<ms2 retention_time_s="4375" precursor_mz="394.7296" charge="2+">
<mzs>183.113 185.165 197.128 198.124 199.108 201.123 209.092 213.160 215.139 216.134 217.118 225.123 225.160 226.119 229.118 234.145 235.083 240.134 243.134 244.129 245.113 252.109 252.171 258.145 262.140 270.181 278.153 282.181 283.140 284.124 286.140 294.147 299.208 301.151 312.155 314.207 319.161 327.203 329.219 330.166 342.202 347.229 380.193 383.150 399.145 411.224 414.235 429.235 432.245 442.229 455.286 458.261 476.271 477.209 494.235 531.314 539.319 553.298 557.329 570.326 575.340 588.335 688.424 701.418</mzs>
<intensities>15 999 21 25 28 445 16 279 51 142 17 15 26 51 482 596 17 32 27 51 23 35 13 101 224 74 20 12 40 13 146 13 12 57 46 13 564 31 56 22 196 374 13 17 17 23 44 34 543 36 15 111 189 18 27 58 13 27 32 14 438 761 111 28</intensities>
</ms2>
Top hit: SLGVLGDK
Posterior probability: 99%
Modifications: none | Theoretical neutral mass: 787.4440 Da | Explained intensity: 40% | Cleavages seen: 6 of 7 | From protein: VpsC protein (vpsC, Q8KFK1) | Location: 109-116 | Residues the ladder does not order: D7-K8
Marked peaks:
mz,ion
262.140,y2
319.161,y3
432.245,y4
531.314,y5
588.335,y6
701.418,y7
201.123,b2
258.145,b3
244.129,y2-18
245.113,y2-17
301.151,y3-18
414.235,y4-18
570.326,y6-18
183.113,b2-18
240.134,b3-18
270.181,int. LGV
286.140,int. LGD
327.203,int. GVLG
Looks chimeric with: VIVELSK/2 at m/z 394.25, with b2 213.160, y2 234.145, y3 347.229, y4 476.271, y5 575.340, y6 688.424

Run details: The sample material stems from Chlorobaculum tepidum TLS. Sample details: material: whole cell lysate; time: 20 hours post incubation. The peptides result from digestion with trypsin. Fragmentation = HCD.